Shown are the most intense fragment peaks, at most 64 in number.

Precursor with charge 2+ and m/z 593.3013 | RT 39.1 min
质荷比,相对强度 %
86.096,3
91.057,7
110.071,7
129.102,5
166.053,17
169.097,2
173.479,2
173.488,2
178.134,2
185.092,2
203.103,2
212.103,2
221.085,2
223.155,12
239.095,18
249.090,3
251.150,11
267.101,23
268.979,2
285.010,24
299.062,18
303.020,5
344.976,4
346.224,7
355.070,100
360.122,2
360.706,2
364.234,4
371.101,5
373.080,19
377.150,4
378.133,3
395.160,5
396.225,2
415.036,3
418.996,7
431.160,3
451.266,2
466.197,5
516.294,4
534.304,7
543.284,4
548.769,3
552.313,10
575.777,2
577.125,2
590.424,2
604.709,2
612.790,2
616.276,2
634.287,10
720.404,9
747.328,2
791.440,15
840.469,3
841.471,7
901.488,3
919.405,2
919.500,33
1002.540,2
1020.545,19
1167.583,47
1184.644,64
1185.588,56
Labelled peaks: y1 at 166.053, y2 at 267.101, y3 at 395.160, y4 at 466.197, y6 at 634.287, b2 at 251.150, b3 at 364.234, b4 at 451.266, b5 at 552.313, b7 at 720.404, b7 2+ at 360.706, b8 at 791.440, b8 2+ at 396.225, b9 at 919.500, b10 at 1020.545, y2-CH4SO at 203.103, y2-H2O at 249.090, y3-H2O at 377.150, y3-NH3 at 378.133, y6-H2O at 616.276, b3-H2O at 346.224, b5-H2O at 534.304, b9-H2O at 901.488, b10-H2O at 1002.540, a2 at 223.155, precursor at 1185.588, immonium L/I at 86.096, immonium H at 110.071
Putative IDs: {"HILSTPAAQTM[Oxidation]": "firm"}
PTMs: oxidation on M11; Monoisotopic mass: 1184.5860 Da; Precursor mass error: +1.8 ppm; Explained intensity: 42%; Bonds covered: 8 of 10; Stretches of unproven order: H1-I2, P6-A7

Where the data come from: The sample material stems from Homo sapiens. Conditions of this sample: run type: fraction series; strain: SK-N-MC expressing HLA-A*02:01; material: cells; health: Ewing sarcoma; treatment: untreated; extract: HLA class I peptides (bb7.2 immunoprecipitation); fraction: 6. No enzymatic digestion preceded the measurement of these peptides. What were the spectra measured on? Orbitrap Fusion.